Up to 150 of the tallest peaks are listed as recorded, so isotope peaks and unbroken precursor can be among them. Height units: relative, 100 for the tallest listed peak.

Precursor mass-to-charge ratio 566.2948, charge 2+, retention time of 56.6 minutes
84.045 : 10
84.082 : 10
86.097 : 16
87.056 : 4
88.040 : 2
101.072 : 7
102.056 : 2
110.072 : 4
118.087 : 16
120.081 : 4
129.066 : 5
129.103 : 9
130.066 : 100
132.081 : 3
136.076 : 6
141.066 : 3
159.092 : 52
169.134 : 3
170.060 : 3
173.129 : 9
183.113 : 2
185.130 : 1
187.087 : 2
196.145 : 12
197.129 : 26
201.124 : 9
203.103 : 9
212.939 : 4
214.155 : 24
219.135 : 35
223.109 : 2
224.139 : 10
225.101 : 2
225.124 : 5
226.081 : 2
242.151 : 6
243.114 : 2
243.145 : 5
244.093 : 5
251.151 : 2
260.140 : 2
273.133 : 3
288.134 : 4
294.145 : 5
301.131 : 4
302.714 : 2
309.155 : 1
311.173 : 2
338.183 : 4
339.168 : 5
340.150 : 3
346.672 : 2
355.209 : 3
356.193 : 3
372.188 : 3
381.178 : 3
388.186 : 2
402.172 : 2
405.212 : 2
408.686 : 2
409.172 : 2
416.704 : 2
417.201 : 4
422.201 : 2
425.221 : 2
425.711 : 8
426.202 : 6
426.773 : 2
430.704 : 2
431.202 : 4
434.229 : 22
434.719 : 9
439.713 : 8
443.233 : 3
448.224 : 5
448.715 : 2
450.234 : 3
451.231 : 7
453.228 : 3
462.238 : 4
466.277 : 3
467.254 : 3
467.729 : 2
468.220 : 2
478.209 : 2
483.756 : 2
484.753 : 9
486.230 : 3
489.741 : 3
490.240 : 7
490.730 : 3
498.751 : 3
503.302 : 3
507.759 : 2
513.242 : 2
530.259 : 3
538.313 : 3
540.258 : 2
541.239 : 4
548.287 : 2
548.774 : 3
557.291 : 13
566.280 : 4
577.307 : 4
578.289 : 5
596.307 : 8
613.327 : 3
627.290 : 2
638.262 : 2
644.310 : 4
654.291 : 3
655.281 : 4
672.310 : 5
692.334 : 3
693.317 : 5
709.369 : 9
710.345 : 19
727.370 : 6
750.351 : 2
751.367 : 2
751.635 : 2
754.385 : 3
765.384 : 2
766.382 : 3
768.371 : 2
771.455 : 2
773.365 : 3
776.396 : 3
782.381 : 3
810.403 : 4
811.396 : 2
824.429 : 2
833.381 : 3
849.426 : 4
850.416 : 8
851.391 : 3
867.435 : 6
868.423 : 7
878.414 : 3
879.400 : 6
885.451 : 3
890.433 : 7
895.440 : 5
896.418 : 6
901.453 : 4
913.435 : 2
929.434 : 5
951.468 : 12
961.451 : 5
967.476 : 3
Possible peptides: {"QLNKENWTV": "99%"}
Formula: C50H78N14O16
Monoisotopic mass: 1130.5720 Da
Precursor mass error: +2.7 ppm
Share of listed intensity explained: 37%
Bond coverage: 6 of 8
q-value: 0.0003
Residues whose order the peaks leave open: Q1-L2, K4-E5
Identified fragments: 84.045: immonium E-H2O; 84.082: immonium K-NH3; 86.097: immonium L/I; 87.056: immonium N; 101.072: a1; 102.056: immonium E; 118.087: y1; 159.092: immonium W; 201.124: y2-H2O; 214.155: a2; 219.135: y2; 224.139: b2-H2O; 225.124: b2-NH3; 242.151: b2; 338.183: b3-H2O; 339.168: b3-NH3; 356.193: b3; 372.188: internal-NKE; 405.212: y3; 448.224: b7-H2O++; 448.715: b7-NH3++; 466.277: b4-H2O; 467.254: b4-NH3; 486.230: internal-NKEN; 498.751: b8-H2O++; 507.759: b8++; 557.291: p-H2O++; 596.307: b5-NH3; 613.327: b5; 709.369: b6-H2O; 710.345: b6-NH3; 727.370: b6; 776.396: y6; 890.433: y7; 895.440: b7-H2O; 896.418: b7-NH3; 913.435: b7

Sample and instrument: Source species: Homo sapiens. Conditions of this sample: extract: MHC class I immunoprecipitated peptides. Was there a digestion step? No, the peptides were measured without protease treatment. Which instrument? orbitrap.